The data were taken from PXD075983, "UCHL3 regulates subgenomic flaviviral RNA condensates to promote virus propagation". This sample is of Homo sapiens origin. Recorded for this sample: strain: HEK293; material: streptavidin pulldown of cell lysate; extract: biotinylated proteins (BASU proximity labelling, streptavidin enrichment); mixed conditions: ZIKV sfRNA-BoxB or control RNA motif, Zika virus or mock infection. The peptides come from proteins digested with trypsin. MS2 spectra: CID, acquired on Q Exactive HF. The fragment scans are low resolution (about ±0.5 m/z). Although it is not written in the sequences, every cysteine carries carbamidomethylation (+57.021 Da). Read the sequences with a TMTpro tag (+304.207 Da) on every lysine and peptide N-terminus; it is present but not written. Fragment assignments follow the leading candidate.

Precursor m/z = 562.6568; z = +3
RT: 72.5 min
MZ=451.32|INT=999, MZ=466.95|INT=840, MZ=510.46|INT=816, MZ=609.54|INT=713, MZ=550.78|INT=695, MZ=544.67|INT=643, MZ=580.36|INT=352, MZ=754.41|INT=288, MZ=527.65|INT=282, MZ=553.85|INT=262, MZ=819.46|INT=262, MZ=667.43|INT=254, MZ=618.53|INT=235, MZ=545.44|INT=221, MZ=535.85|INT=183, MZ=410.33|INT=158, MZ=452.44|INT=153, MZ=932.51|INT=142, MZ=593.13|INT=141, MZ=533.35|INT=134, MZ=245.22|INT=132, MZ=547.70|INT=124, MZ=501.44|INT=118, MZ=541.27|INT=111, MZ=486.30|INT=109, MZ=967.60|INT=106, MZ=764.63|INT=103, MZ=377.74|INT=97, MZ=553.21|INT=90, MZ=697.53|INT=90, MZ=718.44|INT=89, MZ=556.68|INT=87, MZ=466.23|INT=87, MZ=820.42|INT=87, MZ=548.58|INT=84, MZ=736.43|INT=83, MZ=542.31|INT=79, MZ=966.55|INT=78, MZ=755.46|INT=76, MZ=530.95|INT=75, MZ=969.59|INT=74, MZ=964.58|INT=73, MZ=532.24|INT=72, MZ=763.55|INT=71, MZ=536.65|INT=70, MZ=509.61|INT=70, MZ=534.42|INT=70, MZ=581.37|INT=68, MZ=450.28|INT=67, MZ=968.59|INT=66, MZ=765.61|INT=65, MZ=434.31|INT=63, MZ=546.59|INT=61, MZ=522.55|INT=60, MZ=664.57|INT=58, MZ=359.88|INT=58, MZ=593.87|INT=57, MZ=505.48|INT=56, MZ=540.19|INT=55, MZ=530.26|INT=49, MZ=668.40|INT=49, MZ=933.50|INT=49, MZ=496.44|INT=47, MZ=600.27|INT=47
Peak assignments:
y1: 451.32
b7²⁺: 466.95
b8²⁺: 510.46
b10-H2O²⁺: 609.54
b9-H2O²⁺: 544.67
y2: 580.36
y4: 754.41
b9²⁺: 553.85
b6: 819.46
y3: 667.43
b10²⁺ or y10-NH3²⁺: 618.53
b6²⁺: 410.33
y1 M+1: 452.44
b7: 932.51
b2: 533.35
b8-H2O²⁺: 501.44
y4²⁺: 377.74
precursor-H2O³⁺: 556.68
b6 M+1: 820.42
y4-H2O: 736.43
y4 M+1: 755.46
y2 M+1: 581.37
y3 M+1: 668.40
b7 M+1: 933.50
Rank 1: EVTGGAISSEK (0.99)
Modifications: only the fixed ones; Monoisotopic mass: 1684.9493 Da; Mass error: -0.4 ppm; Backbone bonds with an ion: 6 of 10; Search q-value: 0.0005; Source protein: Conserved oligomeric Golgi complex subunit 2 (COG2, Q14746); Residues: 292-302; Observed mass: 1684.949 Da; Order not shown by the fragments: E1-V2, T3-A6